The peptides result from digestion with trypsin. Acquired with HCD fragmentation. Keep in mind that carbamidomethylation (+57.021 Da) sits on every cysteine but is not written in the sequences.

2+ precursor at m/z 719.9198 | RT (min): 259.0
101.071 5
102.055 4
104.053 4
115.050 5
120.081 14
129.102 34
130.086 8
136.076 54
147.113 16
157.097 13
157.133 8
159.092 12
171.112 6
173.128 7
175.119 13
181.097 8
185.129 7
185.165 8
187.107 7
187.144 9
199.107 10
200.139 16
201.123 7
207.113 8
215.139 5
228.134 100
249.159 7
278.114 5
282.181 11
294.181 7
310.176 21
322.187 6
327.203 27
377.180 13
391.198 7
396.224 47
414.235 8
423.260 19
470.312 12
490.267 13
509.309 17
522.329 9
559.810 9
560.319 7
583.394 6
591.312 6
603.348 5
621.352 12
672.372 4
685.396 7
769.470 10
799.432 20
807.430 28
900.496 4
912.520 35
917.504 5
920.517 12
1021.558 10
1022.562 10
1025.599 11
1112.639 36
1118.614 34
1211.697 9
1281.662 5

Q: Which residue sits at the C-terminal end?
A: The residue is lysine (K).

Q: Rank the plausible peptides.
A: (+43.01)-AIVSILNYVIYK
Conf.: near certain, 99%

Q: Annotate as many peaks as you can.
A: b1 = 115.050; y1-H2O = 129.102; y1-NH3 = 130.086; Y immonium = 136.076; y1 = 147.113; SI-CO internal = 173.128; VS internal = 187.107; a2 = 200.139; SI internal = 201.123; b2 = 228.134; NY internal = 278.114; y2 = 310.176; b3 = 327.203; NYV internal = 377.180; LNY internal = 391.198; b4-H2O = 396.224; b4 = 414.235; y3 = 423.260; LNYV internal = 490.267; b5-H2O = 509.309; y4 = 522.329; y5 = 685.396; y6 = 799.432; y7 = 912.520; b8 = 917.504; y8 = 1025.599; y9 = 1112.639; y10 = 1211.697